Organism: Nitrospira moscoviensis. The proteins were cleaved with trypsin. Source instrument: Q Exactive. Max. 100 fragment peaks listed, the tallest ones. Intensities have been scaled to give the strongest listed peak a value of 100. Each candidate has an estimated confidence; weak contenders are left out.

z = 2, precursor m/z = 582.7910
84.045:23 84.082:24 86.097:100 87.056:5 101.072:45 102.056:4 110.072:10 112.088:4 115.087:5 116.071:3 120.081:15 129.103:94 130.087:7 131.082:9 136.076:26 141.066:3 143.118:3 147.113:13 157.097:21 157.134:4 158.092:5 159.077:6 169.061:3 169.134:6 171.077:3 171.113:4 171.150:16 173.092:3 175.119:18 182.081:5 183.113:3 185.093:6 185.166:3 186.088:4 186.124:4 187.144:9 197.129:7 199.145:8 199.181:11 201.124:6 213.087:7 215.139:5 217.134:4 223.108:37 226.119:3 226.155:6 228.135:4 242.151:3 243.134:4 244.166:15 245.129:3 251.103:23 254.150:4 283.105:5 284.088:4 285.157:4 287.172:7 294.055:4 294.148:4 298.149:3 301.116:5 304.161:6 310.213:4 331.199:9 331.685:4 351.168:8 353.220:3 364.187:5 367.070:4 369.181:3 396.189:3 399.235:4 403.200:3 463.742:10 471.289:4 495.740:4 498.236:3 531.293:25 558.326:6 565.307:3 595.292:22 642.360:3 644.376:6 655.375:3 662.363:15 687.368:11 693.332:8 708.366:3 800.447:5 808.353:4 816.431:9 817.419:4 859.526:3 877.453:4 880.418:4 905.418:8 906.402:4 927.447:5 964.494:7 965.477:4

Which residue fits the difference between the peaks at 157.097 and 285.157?
They sit 128.060 apart, and that matches glutamine (Q) (residue mass 128.059).

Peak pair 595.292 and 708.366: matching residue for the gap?
The spacing of 113.074 matches leucine or isoleucine (L/I), whose residue mass is 113.084.

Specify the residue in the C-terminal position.
Lysine [K].

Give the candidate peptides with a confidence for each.
GVQGDLPFGM[Oxidation]K [99%]

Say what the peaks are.
147.11: y1 +K; 294.15: y2 +M[Oxidation]; 351.17: y3 +G; 498.24: y4 +F; 595.29: y5 +P; 298.15: y5++; 708.37: y6 +L; 880.42: y8 +GD; 157.10: b2 +GV; 285.16: b3 +Q; 130.09: y1-NH3; 287.17: y3-CH4SO; 531.29: y5-CH4SO; 644.38: y6-CH4SO; 403.20: y7-H2O++; 495.74: y9-H2O++; 129.10: a2; 301.12: int. QGD; 84.05: imm Q-NH3; 84.08: imm K-NH3; 86.10: imm L/I; 101.07: imm Q; 120.08: imm F
Probably co-isolated: SYLIEAGVSPK, charge 2, m/z 582.32; its peaks: 244.17: y2; 251.10: b2; 331.20: y3; 364.19: b3; 558.33: y6; 687.37: y7; 800.45: y8